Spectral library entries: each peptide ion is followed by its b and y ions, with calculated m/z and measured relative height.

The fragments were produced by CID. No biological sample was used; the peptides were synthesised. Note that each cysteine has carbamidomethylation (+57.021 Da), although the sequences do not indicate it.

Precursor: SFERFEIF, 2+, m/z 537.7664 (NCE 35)
1. 909.446: 999 = b(7)
2. 455.227: 460 = b(7)^2
3. 796.362: 370 = b(6)
4. 520.251: 250 = b(4)
5. 166.086: 230 = y(1)
6. 279.170: 210 = y(2)
7. 840.425: 110 = y(6)
8. 235.108: 70 = b(2)
9. 494.250: 50 = y(7)^2
10. 667.320: 50 = b(5)
11. 711.382: 40 = y(5)
12. 398.685: 30 = b(6)^2
13. 555.281: 30 = y(4)
14. 260.629: 20 = b(4)^2
15. 356.195: 20 = y(5)^2
16. 364.150: 20 = b(3)
17. 408.213: 10 = y(3)
18. 420.716: 10 = y(6)^2

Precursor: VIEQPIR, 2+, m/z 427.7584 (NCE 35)
1. 642.357: 999 = y(5)
2. 213.160: 280 = b(2)
3. 385.256: 170 = y(3)
4. 513.314: 150 = y(4)
5. 321.682: 80 = y(5)^2
6. 342.202: 70 = b(3)
7. 470.261: 70 = b(4)
8. 175.119: 40 = y(1)
9. 378.224: 40 = y(6)^2
10. 755.441: 40 = y(6)
11. 680.398: 30 = b(6)

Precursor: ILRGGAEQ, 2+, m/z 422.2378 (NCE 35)
1. 697.399: 999 = b(7)
2. 404.178: 559 = y(4)
3. 147.076: 300 = y(1)
4. 568.357: 240 = b(6)
5. 617.300: 240 = y(6)
6. 383.277: 170 = b(3)
7. 461.199: 120 = y(5)
8. 227.175: 90 = b(2)
9. 730.384: 90 = y(7)
10. 349.203: 70 = b(7)^2
11. 276.119: 50 = y(2)
12. 220.653: 30 = b(4)^2
13. 365.696: 30 = y(7)^2
14. 497.319: 30 = b(5)
15. 249.163: 20 = b(5)^2
16. 284.682: 10 = b(6)^2
17. 347.156: 10 = y(3)

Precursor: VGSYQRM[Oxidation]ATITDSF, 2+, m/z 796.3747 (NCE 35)
1. 1123.556: 999 = b(10)
2. 713.835: 579 = b(13)^2
3. 670.319: 539 = b(12)^2
4. 1010.472: 220 = b(9)
5. 469.193: 200 = y(4)
6. 909.425: 180 = b(8)
7. 1224.604: 110 = b(11)
8. 582.277: 90 = y(5)
9. 691.352: 90 = b(6)
10. 562.282: 80 = b(10)^2
11. 612.806: 80 = b(11)^2
12. 683.325: 70 = y(6)
13. 838.388: 60 = b(7)
14. 253.118: 50 = y(2)
15. 746.840: 50 = y(13)^2
16. 1057.498: 50 = y(9)
17. 505.740: 40 = b(9)^2
18. 754.362: 40 = y(7)
19. 674.814: 30 = y(11)^2
20. 718.330: 30 = y(12)^2
21. 901.397: 30 = y(8)
22. 1185.557: 30 = y(10)
23. 368.145: 20 = y(3)
24. 535.251: 20 = b(5)
25. 593.282: 20 = y(10)^2
26. 1339.631: 20 = b(12)
27. 1426.663: 20 = b(13)
28. 244.129: 10 = b(3)
29. 407.193: 10 = b(4)

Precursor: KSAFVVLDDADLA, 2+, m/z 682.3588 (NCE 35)
1. 637.835: 999 = b(12)^2
2. 581.293: 390 = b(11)^2
3. 1161.579: 360 = b(11)
4. 632.377: 310 = b(6)
5. 533.308: 300 = b(5)
6. 732.341: 220 = y(7)
7. 745.461: 220 = b(7)
8. 831.409: 190 = y(8)
9. 619.257: 100 = y(6)
10. 860.488: 70 = b(8)
11. 1046.552: 70 = b(10)
12. 434.240: 50 = b(4)
13. 504.230: 50 = y(5)
14. 930.478: 30 = y(9)
15. 203.139: 20 = y(2)
16. 523.779: 20 = b(10)^2
17. 975.515: 20 = b(9)
18. 318.166: 10 = y(3)
19. 1077.546: 10 = y(10)

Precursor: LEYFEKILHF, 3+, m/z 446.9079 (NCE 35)
1. 548.795: 999 = y(8)^2
2. 613.316: 390 = y(9)^2
3. 243.134: 200 = b(2)
4. 587.319: 120 = b(9)^2
5. 166.086: 70 = y(1)
6. 467.263: 60 = y(7)^2
7. 416.229: 40 = y(3)
8. 529.313: 40 = y(4)
9. 152.076: 20 = y(2)^2
10. 265.160: 20 = y(4)^2
11. 329.208: 20 = y(5)^2
12. 406.197: 20 = b(3)
13. 786.451: 20 = y(6)
14. 303.145: 10 = y(2)
15. 657.408: 10 = y(5)
16. 682.308: 10 = b(5)